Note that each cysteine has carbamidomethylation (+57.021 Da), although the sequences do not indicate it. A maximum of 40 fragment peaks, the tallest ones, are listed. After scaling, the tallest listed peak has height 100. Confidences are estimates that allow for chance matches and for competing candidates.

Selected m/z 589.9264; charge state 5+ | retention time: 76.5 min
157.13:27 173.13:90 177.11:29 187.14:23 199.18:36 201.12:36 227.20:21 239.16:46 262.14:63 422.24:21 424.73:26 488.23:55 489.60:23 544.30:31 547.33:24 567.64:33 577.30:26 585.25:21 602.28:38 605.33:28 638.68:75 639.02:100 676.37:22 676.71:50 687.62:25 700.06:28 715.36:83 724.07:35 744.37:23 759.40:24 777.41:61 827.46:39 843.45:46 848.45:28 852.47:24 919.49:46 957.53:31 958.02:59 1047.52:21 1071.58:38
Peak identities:
m/z 173.13: a2
m/z 201.12: b2
m/z 262.14: y2
m/z 422.24: y7 2+
m/z 424.73: b8 2+
m/z 488.23: y4
m/z 544.30: y9 2+
m/z 547.33: b5
m/z 585.25: y5-NH3
m/z 602.28: y5
m/z 638.68: y16 3+
m/z 639.02: y16 3+ isotope
m/z 676.37: y17 3+
m/z 676.71: y17 3+ isotope
m/z 700.06: y18 3+
m/z 715.36: y6
m/z 759.40: b7-H2O
m/z 777.41: b7
m/z 843.45: y7
m/z 848.45: b8
m/z 919.49: b9
m/z 957.53: y16 2+
Candidate: SLKFATEAAITILRIDDMIKLNPEDK, 99%
Molecular formula: C131H221N33O41S | Monoisotopic mass: 2944.5943 Da | Error: +0.4 ppm | Bond coverage: 12 of 25 | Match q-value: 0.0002

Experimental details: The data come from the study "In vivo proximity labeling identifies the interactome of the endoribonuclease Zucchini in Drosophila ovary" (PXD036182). The sample originates from Drosophila melanogaster. Experimental condition: material: ovary; extract: streptavidin-enriched biotinylated peptides. The digesting enzyme was trypsin. Run on Orbitrap Eclipse, fragmented with HCD.